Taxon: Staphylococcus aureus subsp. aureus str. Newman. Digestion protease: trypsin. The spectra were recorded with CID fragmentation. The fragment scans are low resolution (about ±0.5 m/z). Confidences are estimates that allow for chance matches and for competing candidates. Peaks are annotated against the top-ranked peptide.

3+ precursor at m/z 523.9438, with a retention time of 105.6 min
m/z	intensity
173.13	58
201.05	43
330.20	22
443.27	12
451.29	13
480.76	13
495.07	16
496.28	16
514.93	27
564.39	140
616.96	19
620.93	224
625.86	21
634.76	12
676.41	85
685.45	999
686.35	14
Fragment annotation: [(564.39, "y9++"), (620.93, "y10++"), (685.45, "y11++"), (201.05, "b2"), (330.20, "b3"), (443.27, "b4"), (676.41, "y11-H2O++"), (173.13, "a2")]
Candidate: SLELGDYFKEQLK (confidence 90%)
PTMs: none; Elemental formula: C72H112N16O23; Explained intensity: 91%; Bonds covered: 3 of 12; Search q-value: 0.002; Protein's organism: Staphylococcus aureus